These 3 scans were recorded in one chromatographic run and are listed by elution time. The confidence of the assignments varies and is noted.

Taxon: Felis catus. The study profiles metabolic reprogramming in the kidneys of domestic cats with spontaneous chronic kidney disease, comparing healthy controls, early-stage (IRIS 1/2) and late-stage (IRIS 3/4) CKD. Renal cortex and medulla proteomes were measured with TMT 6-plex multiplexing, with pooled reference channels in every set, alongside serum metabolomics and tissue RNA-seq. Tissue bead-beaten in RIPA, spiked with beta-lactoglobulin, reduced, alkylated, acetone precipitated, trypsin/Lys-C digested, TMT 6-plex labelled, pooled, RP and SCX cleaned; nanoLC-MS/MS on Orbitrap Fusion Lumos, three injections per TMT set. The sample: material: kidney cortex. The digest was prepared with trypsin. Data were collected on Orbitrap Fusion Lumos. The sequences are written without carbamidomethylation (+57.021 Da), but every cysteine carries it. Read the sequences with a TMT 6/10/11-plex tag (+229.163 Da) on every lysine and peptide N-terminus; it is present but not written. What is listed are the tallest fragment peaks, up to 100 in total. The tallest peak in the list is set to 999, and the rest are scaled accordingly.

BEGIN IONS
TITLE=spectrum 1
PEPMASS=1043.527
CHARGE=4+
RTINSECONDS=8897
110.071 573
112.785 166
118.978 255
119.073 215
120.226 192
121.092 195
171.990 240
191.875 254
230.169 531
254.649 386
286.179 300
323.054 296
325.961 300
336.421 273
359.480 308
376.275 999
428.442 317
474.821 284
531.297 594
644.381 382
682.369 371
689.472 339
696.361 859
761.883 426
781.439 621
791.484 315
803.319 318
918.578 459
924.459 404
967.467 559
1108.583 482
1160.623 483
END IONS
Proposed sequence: SVDLHPTEPWMLASLYN(deam)GSVCVWNHETQTLVK, probability 75%; SVDLHPTEPWMLASLYNGSVCVWN(deam)HETQTLVK, probability 15%
Interpreted peaks for the first candidate:
110.071 imm H
230.169 cleaved tag
376.275 y(1)
531.297 b(3)
644.381 b(4)
689.472 y(4)
696.361 b(10)++
761.883 b(11)++
781.439 b(5)
918.578 y(6)
1108.583 b(8)

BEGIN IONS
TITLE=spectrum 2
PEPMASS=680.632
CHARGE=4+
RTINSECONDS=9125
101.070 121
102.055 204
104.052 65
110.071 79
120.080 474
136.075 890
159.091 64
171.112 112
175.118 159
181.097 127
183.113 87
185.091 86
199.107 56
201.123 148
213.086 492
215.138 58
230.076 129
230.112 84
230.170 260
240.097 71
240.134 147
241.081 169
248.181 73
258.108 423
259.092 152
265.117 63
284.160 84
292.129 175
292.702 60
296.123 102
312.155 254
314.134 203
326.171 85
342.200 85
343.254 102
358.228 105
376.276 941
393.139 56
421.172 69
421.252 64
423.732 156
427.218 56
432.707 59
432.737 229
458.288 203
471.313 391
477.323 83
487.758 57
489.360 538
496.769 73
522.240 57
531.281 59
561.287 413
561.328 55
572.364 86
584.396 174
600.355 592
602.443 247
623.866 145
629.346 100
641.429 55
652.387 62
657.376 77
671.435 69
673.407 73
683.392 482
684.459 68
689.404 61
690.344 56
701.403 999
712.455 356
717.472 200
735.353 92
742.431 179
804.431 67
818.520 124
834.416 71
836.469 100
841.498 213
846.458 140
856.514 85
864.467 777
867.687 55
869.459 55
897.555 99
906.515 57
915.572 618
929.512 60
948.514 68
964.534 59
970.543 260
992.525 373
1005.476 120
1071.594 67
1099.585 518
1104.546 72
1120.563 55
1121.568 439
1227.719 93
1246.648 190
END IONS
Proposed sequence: GAIETYQEVASLPDVPTDLLK picked at isotope +2, probability 99%
Formula: C117[13C]8H203N25[15N]2O39
Cleavages seen: 13 of 20
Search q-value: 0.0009
Interpreted peaks:
101.070 imm Q
102.055 imm E
136.075 imm Y
171.112 int VA
181.097 int PT-H2O
183.113 int SL-H2O
185.091 int PD-CO
199.107 int PT
201.123 int SL
213.086 int PD
230.112 int QE-CO
230.170 cleaved tag
240.097 int QE-H2O
258.108 int QE
265.117 int TY
292.129 int YQ
296.123 int PTD-H2O
312.155 int PDV
314.134 int PTD
326.171 int LPD
342.200 int DLL
358.228 b(2)
376.276 y(1)
421.172 int YQE
427.218 int PTDL
458.288 y(6)++
471.313 b(3)
489.360 y(2)
572.364 a(4)
600.355 b(4)
602.443 y(3)
673.407 a(5)
683.392 b(5)-H2O
701.403 b(5)
717.472 y(4)
818.520 y(5)
836.469 a(6)
846.458 b(6)-H2O
864.467 b(6)
897.555 y(6)-H2O
915.572 y(6)
964.534 a(7)
992.525 b(7)
1104.546 b(8)-NH3
1121.568 b(8)

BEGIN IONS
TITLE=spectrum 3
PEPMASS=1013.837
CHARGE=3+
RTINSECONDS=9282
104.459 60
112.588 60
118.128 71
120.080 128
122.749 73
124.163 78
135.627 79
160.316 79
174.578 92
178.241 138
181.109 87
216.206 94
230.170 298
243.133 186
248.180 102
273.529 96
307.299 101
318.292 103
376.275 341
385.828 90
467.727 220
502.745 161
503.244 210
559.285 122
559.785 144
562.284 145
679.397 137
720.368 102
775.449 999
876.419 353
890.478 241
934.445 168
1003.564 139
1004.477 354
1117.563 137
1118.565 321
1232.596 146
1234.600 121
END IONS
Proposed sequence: MSNWQGAIDSCLEALEIDPSNTK picked at isotope +2, probability 90%
Formula: C124[13C]8H211N31[15N]2O44S2
Cleavages seen: 9 of 22
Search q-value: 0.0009
Interpreted peaks:
230.170 cleaved tag
243.133 int LE
376.275 y(1)
562.284 b(3)
775.449 y(5)
876.419 b(5)
890.478 y(6)
1003.564 y(7)
1004.477 b(7)
1117.563 b(8)
1118.565 b(8) M+1
1232.596 b(9)